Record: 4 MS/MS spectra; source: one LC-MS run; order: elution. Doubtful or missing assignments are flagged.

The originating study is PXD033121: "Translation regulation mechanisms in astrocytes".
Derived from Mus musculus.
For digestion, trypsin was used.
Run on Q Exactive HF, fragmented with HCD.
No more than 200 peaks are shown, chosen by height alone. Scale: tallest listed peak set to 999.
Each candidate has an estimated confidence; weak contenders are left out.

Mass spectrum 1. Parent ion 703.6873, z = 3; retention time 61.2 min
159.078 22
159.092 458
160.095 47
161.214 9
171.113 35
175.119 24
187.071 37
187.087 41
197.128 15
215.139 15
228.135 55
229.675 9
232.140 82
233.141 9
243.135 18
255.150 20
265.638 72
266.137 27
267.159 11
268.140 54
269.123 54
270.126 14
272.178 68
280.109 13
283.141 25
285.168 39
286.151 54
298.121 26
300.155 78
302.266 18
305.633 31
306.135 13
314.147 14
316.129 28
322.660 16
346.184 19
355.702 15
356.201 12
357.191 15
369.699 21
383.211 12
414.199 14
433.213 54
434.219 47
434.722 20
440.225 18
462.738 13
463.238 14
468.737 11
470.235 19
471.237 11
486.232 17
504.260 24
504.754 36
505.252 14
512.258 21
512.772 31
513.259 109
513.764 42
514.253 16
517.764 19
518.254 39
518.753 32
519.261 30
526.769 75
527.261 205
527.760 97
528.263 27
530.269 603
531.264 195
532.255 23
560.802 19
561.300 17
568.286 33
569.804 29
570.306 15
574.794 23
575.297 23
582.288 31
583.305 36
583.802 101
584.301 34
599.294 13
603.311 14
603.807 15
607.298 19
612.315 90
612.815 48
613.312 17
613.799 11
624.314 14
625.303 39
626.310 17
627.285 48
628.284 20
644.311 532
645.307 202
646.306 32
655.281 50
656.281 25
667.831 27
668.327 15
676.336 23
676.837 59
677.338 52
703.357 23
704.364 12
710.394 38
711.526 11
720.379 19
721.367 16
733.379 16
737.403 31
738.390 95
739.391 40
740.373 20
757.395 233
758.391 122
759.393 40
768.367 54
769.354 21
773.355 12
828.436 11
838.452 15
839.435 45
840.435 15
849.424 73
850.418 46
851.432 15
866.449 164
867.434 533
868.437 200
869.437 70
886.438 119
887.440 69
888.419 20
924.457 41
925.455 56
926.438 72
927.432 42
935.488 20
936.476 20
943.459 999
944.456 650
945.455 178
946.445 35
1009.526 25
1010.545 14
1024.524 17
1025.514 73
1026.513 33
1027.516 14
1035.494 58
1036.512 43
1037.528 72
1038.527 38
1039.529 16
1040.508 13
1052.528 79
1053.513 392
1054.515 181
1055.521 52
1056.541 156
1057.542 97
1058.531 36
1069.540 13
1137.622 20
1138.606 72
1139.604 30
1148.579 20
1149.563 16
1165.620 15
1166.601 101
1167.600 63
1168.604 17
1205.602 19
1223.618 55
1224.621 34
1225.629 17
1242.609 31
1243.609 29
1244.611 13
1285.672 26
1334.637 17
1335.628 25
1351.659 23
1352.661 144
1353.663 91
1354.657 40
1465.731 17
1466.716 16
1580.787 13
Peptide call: Q(deam)RPGQGLEWIGEINPSNGR 0.98
Peak annotations:
- 175.119: y1
- 232.140: y2
- 346.184: y3
- 433.213: y4
- 530.269: y5
- 265.638: y5++
- 644.311: y6
- 322.660: y6++
- 757.395: y7
- 886.438: y8
- 943.459: y9
- 1056.541: y10
- 286.151: b2
- 440.225: b4
- 568.286: b5
- 625.303: b6
- 738.390: b7
- 369.699: b7++
- 867.434: b8
- 1053.513: b9
- 527.261: b9++
- 1166.601: b10
- 583.802: b10++
- 1223.618: b11
- 612.315: b11++
- 1352.661: b12
- 676.837: b12++
- 1465.731: b13
- 733.379: b13++
- 512.258: y5-H2O
- 627.285: y6-NH3
- 314.147: y6-NH3++
- 740.373: y7-NH3
- 925.455: y9-H2O
- 926.438: y9-NH3
- 268.140: b2-H2O
- 269.123: b2-NH3
- 607.298: b6-H2O
- 720.379: b7-H2O
- 721.367: b7-NH3
- 849.424: b8-H2O
- 1035.494: b9-H2O
- 518.254: b9-H2O++
- 1148.579: b10-H2O
- 1149.563: b10-NH3
- 574.794: b10-H2O++
- 1205.602: b11-H2O
- 603.311: b11-H2O++
- 1335.628: b12-NH3
- 667.831: b12-H2O++
- 710.394: a7
- 839.435: a8
- 1025.514: a9
- 1138.606: a10
- 159.078: int(GE-CO)
- 171.113: int(GL)
- 187.071: int(GE)
- 215.139: int(LE-CO)
- 228.135: int(IN)
- 243.135: int(LE)
- 283.141: int(PGQ)
- 298.121: int(EW-H2O)
- 300.155: int(GLE)
- 316.129: int(EW)
- 357.191: int(WIG)
- 414.199: int(GEIN)
- 486.232: int(GLEW)
- 582.288: int(PGQGLE)
- 159.092: imm(W)
- 160.095: imm(W) M+1
- 233.141: y2 M+1
- 266.137: y5++ M+1
- 270.126: b2-NH3 M+1
- 518.753: b9-H2O++ M+1
- 527.760: b9++ M+1
- 528.263: b9++ M+2
- 575.297: b10-H2O++ M+1
- 584.301: b10++ M+1
- 603.807: b11-H2O++ M+1
- 612.815: b11++ M+1
- 613.312: b11++ M+2
- 626.310: b6 M+1
- 628.284: y6-NH3 M+1
- 668.327: b12-H2O++ M+1
- 677.338: b12++ M+1
- 739.391: b7 M+1
- 840.435: a8 M+1
- 868.437: b8 M+1
- 869.437: b8 M+2
- 887.440: y8 M+1
- 944.456: y9 M+1
- 945.455: y9 M+2
- 1026.513: a9 M+1
- 1027.516: a9 M+2
- 1054.515: b9 M+1
- 1055.521: b9 M+2
- 1057.542: y10 M+1
- 1139.604: a10 M+1
- 1167.600: b10 M+1
- 1168.604: b10 M+2
- 1224.621: b11 M+1
- 1225.629: b11 M+2
- 1353.663: b12 M+1
- 1354.657: b12 M+2

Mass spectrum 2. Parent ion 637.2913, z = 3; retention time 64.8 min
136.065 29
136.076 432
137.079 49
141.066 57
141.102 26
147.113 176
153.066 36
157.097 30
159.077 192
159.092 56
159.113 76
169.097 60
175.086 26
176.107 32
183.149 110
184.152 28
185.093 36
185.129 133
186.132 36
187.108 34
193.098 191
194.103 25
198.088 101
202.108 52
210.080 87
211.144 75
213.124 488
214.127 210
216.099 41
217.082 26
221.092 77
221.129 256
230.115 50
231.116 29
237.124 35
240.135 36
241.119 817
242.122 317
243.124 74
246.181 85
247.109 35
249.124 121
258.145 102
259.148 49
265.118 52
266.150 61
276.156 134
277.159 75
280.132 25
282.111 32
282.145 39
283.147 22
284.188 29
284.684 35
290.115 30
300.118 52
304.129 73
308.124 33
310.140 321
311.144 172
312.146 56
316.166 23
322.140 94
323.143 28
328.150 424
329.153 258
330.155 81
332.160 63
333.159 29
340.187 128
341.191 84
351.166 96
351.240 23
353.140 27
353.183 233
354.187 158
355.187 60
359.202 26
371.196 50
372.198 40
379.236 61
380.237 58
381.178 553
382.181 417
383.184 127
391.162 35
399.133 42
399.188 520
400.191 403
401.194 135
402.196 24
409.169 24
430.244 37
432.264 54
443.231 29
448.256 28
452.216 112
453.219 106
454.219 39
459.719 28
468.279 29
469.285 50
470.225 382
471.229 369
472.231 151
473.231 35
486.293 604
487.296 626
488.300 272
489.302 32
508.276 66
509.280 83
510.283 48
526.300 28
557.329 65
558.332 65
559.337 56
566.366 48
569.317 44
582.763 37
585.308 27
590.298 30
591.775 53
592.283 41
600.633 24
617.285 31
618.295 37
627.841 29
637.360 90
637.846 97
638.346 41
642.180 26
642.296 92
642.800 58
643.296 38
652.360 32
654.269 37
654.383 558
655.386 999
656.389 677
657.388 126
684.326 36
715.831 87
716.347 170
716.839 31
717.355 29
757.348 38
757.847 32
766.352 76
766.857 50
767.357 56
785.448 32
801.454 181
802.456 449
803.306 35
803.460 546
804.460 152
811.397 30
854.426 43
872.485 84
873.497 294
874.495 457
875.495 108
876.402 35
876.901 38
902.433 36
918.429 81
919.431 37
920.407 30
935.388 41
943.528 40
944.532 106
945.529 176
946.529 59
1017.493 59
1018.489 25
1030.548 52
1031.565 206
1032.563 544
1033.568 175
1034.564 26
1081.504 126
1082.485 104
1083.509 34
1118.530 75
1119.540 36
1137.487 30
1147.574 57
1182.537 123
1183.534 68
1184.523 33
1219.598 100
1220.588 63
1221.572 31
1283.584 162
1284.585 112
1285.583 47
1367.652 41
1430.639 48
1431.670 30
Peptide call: ASGYTFTTYW(ox)M(ox)HWVK 0.75
Peak annotations:
- 147.113: y1
- 246.181: y2
- 432.264: y3
- 569.317: y4
- 716.347: y5
- 918.429: y6
- 459.719: y6++
- 1081.504: y7
- 1182.537: y8
- 591.775: y8++
- 1283.584: y9
- 642.296: y9++
- 1430.639: y10
- 715.831: y10++
- 766.352: y11++
- 876.402: y13++
- 159.077: b2
- 216.099: b3
- 652.360: y5-CH4SO
- 854.426: y6-CH4SO
- 1017.493: y7-CH4SO
- 582.763: y8-H2O++
- 757.348: y11-H2O++
- 141.066: b2-H2O
- 198.088: b3-H2O
- 136.076: imm(Y)
- 159.092: imm(W)
- 137.079: imm(Y) M+1
- 642.800: y9++ M+1
- 643.296: y9++ M+2
- 717.355: y5 M+1
- 757.847: y11-H2O++ M+1
- 766.857: y11++ M+1
- 767.357: y11++ M+2
- 876.901: y13++ M+1
- 919.431: y6 M+1
- 1018.489: y7-CH4SO M+1
- 1183.534: y8 M+1
- 1284.585: y9 M+1
- 1285.583: y9 M+2

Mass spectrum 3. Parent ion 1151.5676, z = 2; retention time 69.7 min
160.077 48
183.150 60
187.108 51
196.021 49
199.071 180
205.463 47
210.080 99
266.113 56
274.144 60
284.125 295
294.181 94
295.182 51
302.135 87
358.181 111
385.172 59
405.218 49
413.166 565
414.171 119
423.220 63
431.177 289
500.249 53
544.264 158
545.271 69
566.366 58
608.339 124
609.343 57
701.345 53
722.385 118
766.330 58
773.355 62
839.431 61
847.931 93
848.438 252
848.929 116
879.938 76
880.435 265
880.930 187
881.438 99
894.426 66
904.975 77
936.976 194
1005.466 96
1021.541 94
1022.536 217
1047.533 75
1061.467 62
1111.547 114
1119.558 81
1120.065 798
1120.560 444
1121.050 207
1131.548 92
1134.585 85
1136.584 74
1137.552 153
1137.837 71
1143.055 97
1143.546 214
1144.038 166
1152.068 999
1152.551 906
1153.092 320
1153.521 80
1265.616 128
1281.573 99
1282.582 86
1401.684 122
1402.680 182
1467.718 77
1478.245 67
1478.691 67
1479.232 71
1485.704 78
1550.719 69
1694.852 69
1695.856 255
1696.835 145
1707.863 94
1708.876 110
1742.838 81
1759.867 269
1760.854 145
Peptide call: (fo)-SVSELPIM(ox)HQDWLNGKEFK 0.55; else SVS(fo)ELPIM(ox)HQDWLNGKEFK 0.30
The site of the modification is ambiguous.
Peak annotations for the leading candidate:
- 294.181: y2
- 423.220: y3
- 608.339: y5
- 722.385: y6
- 1021.541: y8
- 1136.584: y9
- 1401.684: y11
- 701.345: y11++
- 879.938: y14++
- 302.135: b3
- 431.177: b4
- 544.264: b5
- 1281.573: b11
- 405.218: y3-H2O
- 1119.558: y9-NH3
- 847.931: y14-CH4SO++
- 284.125: b3-H2O
- 413.166: b4-H2O
- 187.108: a2
- 274.144: a3
- 1143.055: prec-NH3++
- 358.181: int(PIM(ox))
- 414.171: b4-H2O M+1
- 545.271: b5 M+1
- 609.343: y5 M+1
- 1282.582: b11 M+1
- 1402.680: y11 M+1

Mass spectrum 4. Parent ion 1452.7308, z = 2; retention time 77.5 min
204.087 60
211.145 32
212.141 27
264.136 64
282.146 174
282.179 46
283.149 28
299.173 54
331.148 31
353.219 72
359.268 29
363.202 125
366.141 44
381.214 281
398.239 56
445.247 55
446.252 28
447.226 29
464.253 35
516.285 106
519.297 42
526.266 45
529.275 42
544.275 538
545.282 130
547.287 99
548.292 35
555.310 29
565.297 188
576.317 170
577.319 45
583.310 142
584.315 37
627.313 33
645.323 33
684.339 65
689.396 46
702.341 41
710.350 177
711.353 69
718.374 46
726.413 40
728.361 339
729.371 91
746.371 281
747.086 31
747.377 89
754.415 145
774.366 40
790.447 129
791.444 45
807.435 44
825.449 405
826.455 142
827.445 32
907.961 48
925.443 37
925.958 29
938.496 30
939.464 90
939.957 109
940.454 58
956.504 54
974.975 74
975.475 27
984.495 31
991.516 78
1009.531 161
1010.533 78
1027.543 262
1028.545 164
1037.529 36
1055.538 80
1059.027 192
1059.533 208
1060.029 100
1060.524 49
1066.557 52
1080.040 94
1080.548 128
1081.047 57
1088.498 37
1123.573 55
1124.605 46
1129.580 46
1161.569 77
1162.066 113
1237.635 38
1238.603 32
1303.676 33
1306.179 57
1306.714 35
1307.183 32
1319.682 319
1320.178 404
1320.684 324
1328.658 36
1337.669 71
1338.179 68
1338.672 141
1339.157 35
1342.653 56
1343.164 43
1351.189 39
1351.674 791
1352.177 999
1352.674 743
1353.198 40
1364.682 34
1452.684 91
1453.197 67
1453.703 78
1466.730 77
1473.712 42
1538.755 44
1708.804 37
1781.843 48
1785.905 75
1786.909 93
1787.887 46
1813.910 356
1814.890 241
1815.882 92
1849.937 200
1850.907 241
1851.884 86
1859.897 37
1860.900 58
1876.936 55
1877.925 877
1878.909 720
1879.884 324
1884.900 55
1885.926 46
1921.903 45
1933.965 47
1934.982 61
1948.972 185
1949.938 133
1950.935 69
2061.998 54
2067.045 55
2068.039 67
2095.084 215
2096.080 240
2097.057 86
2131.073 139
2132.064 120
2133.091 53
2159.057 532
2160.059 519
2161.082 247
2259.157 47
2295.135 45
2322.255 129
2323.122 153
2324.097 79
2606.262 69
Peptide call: TTPPSVYPLAPGS(fo)AAQTNSM(ox)VTLGC(cam)LVK 0.85
Peak annotations:
- 359.268: y3
- 519.297: y4
- 576.317: y5
- 689.396: y6
- 790.447: y7
- 1123.573: y10
- 1237.635: y11
- 1338.672: y12
- 1466.730: y13
- 1877.925: y18
- 939.464: y18++
- 1948.972: y19
- 974.975: y19++
- 2061.998: y20
- 2159.057: y21
- 1080.040: y21++
- 1161.569: y22++
- 1351.674: y26++
- 583.310: b6
- 746.371: b7
- 956.504: b9
- 1027.543: b10
- 1124.605: b11
- 1781.843: b18
- 1813.910: y18-CH4SO
- 1859.897: y18-H2O
- 1860.900: y18-NH3
- 2095.084: y21-CH4SO
- 1129.580: y22-CH4SO++
- 1319.682: y26-CH4SO++
- 1342.653: y26-H2O++
- 282.146: b3-H2O
- 565.297: b6-H2O
- 728.361: b7-H2O
- 938.496: b9-H2O
- 1009.531: b10-H2O
- 1850.907: b19-H2O
- 1851.884: b19-NH3
- 555.310: a6
- 718.374: a7
- 211.145: int(PL)
- 282.179: int(PLA)
- 381.214: int(PPSV)
- 445.247: int(YPLA)
- 447.226: int(PSVY)
- 544.275: int(PPSVY)
- 283.149: b3-H2O M+1
- 446.252: int(YPLA) M+1
- 545.282: int(PPSVY) M+1
- 577.319: y5 M+1
- 584.315: b6 M+1
- 729.371: b7-H2O M+1
- 747.377: b7 M+1
- 791.444: y7 M+1
- 939.957: y18++ M+1
- 940.454: y18++ M+2
- 975.475: y19++ M+1
- 1010.533: b10-H2O M+1
- 1028.545: b10 M+1
- 1080.548: y21++ M+1
- 1081.047: y21++ M+2
- 1162.066: y22++ M+1
- 1320.178: y26-CH4SO++ M+1
- 1320.684: y26-CH4SO++ M+2
- 1343.164: y26-H2O++ M+1
- 1352.177: y26++ M+1
- 1352.674: y26++ M+2
- 2096.080: y21-CH4SO M+1
- 2160.059: y21 M+1